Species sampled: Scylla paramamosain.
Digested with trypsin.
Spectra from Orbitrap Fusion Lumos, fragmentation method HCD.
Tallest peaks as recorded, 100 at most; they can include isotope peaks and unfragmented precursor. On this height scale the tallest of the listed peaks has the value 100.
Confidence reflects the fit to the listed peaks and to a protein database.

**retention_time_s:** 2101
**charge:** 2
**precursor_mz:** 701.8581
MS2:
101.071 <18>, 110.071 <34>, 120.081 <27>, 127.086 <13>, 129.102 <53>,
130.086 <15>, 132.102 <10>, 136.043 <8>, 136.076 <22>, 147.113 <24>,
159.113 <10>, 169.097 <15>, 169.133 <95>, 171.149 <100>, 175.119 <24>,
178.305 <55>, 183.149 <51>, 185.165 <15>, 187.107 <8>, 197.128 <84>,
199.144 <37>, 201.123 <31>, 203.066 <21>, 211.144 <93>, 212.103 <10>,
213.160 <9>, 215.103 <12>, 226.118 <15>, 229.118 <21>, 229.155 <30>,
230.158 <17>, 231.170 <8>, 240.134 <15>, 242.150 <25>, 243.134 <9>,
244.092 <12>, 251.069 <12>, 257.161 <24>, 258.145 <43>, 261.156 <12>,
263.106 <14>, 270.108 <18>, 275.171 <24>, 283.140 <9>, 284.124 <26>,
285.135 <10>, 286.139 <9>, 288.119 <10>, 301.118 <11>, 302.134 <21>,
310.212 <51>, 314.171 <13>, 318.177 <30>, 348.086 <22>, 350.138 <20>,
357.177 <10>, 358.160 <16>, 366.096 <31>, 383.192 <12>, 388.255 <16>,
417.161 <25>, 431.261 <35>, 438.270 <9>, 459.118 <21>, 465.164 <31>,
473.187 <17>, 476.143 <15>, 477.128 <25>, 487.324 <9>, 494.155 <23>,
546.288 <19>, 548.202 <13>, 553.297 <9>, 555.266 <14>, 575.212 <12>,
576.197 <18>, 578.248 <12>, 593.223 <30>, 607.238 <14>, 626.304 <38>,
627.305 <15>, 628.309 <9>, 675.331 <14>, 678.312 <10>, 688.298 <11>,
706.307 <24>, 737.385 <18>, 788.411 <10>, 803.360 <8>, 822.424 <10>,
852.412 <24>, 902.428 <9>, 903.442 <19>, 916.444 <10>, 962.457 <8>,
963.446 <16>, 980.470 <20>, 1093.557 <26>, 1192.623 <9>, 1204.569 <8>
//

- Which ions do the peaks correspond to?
  171.149 a2, 129.102 y1-H2O, 199.144 b2, 431.261 y4, 318.177 y3, 147.113 y1, 546.288 y5, 903.442 y8, 130.086 y1-NH3, 675.331 y6, 314.171 b3, 261.156 y2, 383.192 b4-H2O, 788.411 y7, 1204.569 y11

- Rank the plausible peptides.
  VVDSVDIEDLGNK 99%

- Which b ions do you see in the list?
  b2 and b3.